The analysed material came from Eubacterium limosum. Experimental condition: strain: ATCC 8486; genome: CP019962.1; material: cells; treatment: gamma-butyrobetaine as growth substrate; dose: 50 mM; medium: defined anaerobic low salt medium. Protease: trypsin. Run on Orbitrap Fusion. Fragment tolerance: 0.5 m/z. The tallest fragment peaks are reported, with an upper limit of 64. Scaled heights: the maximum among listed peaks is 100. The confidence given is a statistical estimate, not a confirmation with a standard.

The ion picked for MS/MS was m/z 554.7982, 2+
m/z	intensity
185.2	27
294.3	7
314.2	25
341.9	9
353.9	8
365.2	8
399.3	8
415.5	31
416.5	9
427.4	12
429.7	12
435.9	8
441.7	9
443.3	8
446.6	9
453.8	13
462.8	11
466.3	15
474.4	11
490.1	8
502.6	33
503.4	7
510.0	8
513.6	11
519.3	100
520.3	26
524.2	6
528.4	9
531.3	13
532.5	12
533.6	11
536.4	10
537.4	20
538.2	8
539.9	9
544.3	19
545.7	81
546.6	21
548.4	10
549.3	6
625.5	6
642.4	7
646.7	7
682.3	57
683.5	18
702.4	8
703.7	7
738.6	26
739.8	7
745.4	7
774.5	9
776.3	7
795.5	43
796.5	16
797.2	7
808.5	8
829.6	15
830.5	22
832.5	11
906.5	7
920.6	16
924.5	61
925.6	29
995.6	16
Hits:
1. LAEIESTAFK: high, 99%
Modifications: none
Elemental formula: C50H81N11O17
Calculated monoisotopic mass: 1107.5812 Da
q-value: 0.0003
Species: Eubacterium limosum
Precursor neutral mass: 1107.582 Da
Fragment matches: 545.7 -> p-H2O++ | 924.5 -> y8 | 682.3 -> y6 | 795.5 -> y7 | 925.6 -> y8 13C | 185.2 -> b2 | 314.2 -> b3 | 683.5 -> y6 13C | 995.6 -> y9 | 796.5 -> y7 13C | 466.3 -> y4 | 427.4 -> b4 | 462.8 -> y8++ | 341.9 -> y6++ | 399.3 -> a4 | 365.2 -> y3 | 906.5 -> y8-H2O | 294.3 -> y2 | 625.5 -> b6-H2O